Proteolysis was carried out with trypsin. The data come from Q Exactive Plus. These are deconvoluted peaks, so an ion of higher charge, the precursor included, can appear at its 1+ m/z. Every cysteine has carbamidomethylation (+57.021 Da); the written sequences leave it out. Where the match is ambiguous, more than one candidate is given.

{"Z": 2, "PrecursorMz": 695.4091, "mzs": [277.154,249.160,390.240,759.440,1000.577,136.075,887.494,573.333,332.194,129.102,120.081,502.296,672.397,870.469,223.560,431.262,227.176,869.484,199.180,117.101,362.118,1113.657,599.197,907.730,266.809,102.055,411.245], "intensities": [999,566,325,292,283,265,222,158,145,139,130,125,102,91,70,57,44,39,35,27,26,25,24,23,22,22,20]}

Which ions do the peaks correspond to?
277.154 = b2+; 249.160 = a2+; 390.240 = b3+; 759.440 = y9+; 1000.577 = y11+; 136.075 = imm. Y; 887.494 = y10+; 573.333 = y7+; 332.194 = y4+; 129.102 = y1-H2O+; 502.296 = y6+; 672.397 = y8+; 870.469 = y10-NH3+; 431.262 = y5+; 227.176 = int(IL); 869.484 = y10-H2O+; 199.180 = int(IL-CO); 1113.657 = y12+

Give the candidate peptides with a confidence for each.
LYILQSVAAVGGAK
Match confidence: 99%
Could also be: none in contention

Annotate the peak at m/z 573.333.
The annotation at m/z 573.333 is y7+, which stands for the last 7 residues (AAVGGAK), charge 1+.

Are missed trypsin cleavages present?
Zero.